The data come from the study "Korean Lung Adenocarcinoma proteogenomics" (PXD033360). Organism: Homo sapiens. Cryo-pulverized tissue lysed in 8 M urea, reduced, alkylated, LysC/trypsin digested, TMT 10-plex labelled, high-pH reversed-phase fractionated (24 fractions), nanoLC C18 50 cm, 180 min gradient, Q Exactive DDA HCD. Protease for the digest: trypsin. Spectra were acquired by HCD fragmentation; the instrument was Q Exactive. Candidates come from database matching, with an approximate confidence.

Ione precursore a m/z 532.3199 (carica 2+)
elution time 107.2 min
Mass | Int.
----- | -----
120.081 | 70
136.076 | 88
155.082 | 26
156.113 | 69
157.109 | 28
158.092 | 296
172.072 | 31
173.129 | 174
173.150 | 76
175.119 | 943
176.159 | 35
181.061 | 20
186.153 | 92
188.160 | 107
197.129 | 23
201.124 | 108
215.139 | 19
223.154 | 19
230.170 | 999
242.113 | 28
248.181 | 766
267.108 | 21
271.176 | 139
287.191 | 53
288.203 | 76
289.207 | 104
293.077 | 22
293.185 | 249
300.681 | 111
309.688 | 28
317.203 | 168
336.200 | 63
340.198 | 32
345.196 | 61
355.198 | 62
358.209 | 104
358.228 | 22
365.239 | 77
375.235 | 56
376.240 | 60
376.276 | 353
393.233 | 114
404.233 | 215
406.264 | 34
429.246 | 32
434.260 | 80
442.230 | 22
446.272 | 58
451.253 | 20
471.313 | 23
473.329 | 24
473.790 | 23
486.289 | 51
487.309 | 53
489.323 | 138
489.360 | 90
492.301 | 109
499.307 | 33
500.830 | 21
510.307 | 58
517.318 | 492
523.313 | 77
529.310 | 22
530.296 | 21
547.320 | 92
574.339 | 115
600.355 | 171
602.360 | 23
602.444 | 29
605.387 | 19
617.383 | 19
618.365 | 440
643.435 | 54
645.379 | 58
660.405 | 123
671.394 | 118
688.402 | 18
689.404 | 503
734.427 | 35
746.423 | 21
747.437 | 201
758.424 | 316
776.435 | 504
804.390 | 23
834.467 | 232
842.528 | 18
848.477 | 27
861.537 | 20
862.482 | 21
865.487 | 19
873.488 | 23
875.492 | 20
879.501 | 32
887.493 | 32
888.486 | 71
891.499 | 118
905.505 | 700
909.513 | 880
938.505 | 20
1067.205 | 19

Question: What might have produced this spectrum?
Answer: [+229.1629]-SSITASLR
Assignment confidence: 99%

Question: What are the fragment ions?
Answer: 175.119 (y(1)); 288.203 (y(2)); 375.235 (y(3)); 446.272 (y(4)); 547.320 (y(5)); 660.405 (y(6)); 747.437 (y(7)); 317.203 (b(1)); 404.233 (b(2)); 517.318 (b(3)); 618.365 (b(4)); 689.404 (b(5)); 776.435 (b(6)); 157.109 (y(1)-H2O); 158.092 (y(1)-NH3); 271.176 (y(2)-NH3); 358.209 (y(3)-NH3); 429.246 (y(4)-NH3); 529.310 (y(5)-H2O); 530.296 (y(5)-NH3); 499.307 (b(3)-H2O); 600.355 (b(4)-H2O); 671.394 (b(5)-H2O); 758.424 (b(6)-H2O); 289.207 (a(1)); 376.240 (a(2)); 489.323 (a(3)); 523.313 (parent-H2O++); 173.129 (internal SI-CO); 197.129 (internal IT-H2O); 201.124 (internal SI); 215.139 (internal IT); 230.170 (tag ion)

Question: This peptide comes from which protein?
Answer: Tubulin alpha chain-like 3 (TUBAL3, A6NHL2), residues 243 to 250; the same sequence is also encoded elsewhere (other genes: 8).

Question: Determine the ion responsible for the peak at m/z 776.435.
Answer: m/z 776.435, ion b(6), the first 6 residues (SSITAS), charge 1+.